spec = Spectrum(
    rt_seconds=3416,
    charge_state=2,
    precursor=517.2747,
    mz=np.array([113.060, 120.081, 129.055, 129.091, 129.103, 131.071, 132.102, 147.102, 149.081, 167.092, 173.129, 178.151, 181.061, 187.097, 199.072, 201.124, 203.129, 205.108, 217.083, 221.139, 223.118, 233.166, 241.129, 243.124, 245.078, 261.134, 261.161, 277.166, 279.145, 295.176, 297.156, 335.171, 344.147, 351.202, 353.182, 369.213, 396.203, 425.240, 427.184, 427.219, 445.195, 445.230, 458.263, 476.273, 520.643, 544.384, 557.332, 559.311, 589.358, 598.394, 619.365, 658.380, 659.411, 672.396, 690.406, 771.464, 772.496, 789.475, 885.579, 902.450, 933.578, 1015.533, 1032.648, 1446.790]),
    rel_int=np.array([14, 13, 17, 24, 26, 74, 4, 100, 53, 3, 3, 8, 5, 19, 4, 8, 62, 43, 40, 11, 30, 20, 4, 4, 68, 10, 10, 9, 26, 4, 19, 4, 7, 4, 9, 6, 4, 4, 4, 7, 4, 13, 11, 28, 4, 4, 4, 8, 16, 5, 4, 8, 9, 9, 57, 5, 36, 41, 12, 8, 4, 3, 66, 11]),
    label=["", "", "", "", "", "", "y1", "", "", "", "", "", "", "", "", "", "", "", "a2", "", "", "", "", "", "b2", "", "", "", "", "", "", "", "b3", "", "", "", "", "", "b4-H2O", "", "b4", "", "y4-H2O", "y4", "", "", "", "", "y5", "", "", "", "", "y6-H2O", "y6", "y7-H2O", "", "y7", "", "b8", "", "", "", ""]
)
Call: DEVTIKDTL, secure, 99%
Modified residues: none
Calculated mass: 1032.5339 Da
Precursor mass error: +0.9 ppm
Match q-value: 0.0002
Measured neutral mass: 1032.535 Da
Residues the ladder does not order: D1-E2, K6-T8
Further peaks fit a co-eluting peptide: FLLDKKIGV, 2+, precursor 516.83. Ions: b2 = 261.161 | y5 = 544.384 | y6 = 659.411 | y7 = 772.496 | y8 = 885.579

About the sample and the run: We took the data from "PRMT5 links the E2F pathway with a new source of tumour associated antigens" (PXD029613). The specimen is from Homo sapiens. Sample details: strain: HCT116; material: colon cancer cells. The peptides under study were measured in the absence of a protease digestion step. Source instrument: Orbitrap Fusion Lumos.